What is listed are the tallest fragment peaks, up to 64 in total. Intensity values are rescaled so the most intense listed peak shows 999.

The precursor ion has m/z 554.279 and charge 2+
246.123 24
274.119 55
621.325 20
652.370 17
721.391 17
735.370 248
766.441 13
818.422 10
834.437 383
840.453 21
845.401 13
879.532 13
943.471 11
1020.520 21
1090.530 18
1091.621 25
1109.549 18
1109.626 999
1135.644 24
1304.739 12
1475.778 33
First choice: SWVNEK[+86.0368]MK [75%] or SWVNEKMK[+86.0368] [10%]
The fragments leave the site open.
From protein: Spectrin alpha chain, non-erythrocytic 1 (Sptan1, P16546)
Location: 587-594
Organism: Mus musculus
Identified fragments for the leading candidate: 246.12 (a2) | 274.12 (b2) | 621.33 (y4) | 735.37 (y5) | 834.44 (y6) | 1020.52 (y7)

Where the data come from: Sample organism: Mus musculus. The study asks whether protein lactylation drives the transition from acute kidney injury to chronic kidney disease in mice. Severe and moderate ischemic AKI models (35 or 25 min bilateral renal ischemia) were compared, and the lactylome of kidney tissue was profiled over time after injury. Sample details: material: kidney. Enzyme: trypsin. The mass spectrometer was timsTOF Pro. Multiply charged fragments may be listed at their singly charged m/z, since the data were charge-deconvoluted.